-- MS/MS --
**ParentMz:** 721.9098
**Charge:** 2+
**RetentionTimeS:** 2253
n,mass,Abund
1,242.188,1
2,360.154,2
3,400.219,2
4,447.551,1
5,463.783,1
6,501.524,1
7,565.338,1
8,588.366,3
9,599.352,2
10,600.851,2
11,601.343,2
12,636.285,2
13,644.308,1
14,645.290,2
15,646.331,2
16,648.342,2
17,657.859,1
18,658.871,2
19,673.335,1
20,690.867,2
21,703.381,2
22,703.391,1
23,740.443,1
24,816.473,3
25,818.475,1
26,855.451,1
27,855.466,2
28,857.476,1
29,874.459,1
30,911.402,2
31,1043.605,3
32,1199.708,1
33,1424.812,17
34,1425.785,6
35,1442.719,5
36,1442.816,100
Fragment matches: 400.219 = b4, 588.366 = y4, 657.859 = y11(2+), 703.391 = y5, 740.443 = b7, 816.473 = y6, 855.451 = b8, 1043.605 = y8, 1199.708 = y10, 1442.816 = precursor
Candidate sequences:
  KDGVNLLDKWVR	very likely, 90%
PTMs: none; Elemental formula: C65H107N19O18; Calculated monoisotopic mass: 1441.8041 Da; Precursor mass error: +0.6 ppm; Bonds covered: 6 of 11; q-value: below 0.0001

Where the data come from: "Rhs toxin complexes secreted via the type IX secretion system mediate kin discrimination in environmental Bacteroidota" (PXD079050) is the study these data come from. Material from Chryseobacterium nematophagum was analysed. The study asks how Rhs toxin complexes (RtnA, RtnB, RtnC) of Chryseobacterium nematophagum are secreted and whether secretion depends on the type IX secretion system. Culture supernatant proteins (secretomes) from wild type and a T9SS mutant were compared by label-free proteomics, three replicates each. Sample conditions: material: culture supernatant (secreted proteins); genotype: wild type; time: overnight culture; extract: TCA precipitation. For digestion, trypsin was used. Recorded on timsTOF HT.